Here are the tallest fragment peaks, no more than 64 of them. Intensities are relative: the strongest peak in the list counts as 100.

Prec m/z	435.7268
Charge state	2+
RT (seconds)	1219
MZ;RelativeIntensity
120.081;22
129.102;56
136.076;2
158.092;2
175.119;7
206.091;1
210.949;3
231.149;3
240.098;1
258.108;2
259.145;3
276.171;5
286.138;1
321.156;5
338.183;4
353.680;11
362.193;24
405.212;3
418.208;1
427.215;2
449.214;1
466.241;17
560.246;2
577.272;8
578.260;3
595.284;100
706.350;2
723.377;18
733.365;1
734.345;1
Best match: FKEQYR, 99%
Modified residues: none | Calculated mass: 869.4396 Da | Precursor error: -0.6 ppm | Protein match: HAUS augmin-like complex subunit 8 (HAUS8, Q9BT25) | Neutral mass: 869.439 Da | Order taken from the database: none
Annotated peaks: 175.119 [y1], 338.183 [y2], 466.241 [y3], 595.284 [y4], 723.377 [y5], 362.193 [y5 2+], 276.171 [b2], 405.212 [b3], 158.092 [y1-NH3], 321.156 [y2-NH3], 449.214 [y3-NH3], 577.272 [y4-H2O], 578.260 [y4-NH3], 706.350 [y5-NH3], 353.680 [y5-NH3 2+], 259.145 [b2-NH3], 427.215 [parent-NH3 2+], 240.098 [internal-EQ-H2O], 258.108 [internal-EQ], 120.081 [immonium F], 136.076 [immonium Y]

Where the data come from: Derived from Homo sapiens. Proteolytic enzyme: trypsin. Note that fragmentation was by HCD.